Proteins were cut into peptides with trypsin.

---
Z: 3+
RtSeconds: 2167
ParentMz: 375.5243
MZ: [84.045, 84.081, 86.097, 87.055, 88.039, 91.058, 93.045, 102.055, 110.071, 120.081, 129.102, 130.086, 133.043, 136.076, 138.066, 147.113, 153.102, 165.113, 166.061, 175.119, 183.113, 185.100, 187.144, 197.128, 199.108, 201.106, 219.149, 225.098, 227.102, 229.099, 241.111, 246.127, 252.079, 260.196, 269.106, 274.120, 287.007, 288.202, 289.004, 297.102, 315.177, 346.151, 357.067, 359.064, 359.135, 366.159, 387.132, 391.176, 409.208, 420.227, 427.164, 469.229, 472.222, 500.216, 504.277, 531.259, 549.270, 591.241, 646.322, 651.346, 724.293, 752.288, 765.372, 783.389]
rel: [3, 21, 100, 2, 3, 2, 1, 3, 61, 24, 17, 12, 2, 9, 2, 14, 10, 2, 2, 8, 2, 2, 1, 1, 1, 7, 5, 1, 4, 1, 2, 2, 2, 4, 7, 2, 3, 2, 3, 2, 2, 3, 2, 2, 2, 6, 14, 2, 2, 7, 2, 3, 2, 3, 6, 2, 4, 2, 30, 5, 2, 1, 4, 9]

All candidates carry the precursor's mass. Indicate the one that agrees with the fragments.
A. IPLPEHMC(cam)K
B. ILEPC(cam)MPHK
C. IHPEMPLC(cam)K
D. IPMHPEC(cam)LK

D: IPMHPEC(cam)LK. Number of matched b and y ions: 1 for A, 1 for B, 2 for C and 5 for D.

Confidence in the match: 99%
Matched peaks: 84.05 -> imm E-H2O, 84.08 -> imm K-NH3, 86.10 -> imm L/I, 102.06 -> imm E, 110.07 -> imm H, 129.10 -> y1-H2O, 130.09 -> y1-NH3, 133.04 -> imm C(cam), 147.11 -> y1, 199.11 -> int PE-CO, 201.11 -> int PM-CO, 227.10 -> int PE, 229.10 -> int PM, 241.11 -> int MH-CO, 246.13 -> int C(cam)L-CO, 260.20 -> y2, 269.11 -> int MH, 274.12 -> int C(cam)L, 366.16 -> int PMH, 387.13 -> int PEC(cam), 420.23 -> y3, 500.22 -> int PEC(cam)L, 531.26 -> y4-H2O, 549.27 -> y4, 646.32 -> y5, 752.29 -> int PMHPEC(cam), 765.37 -> y6-H2O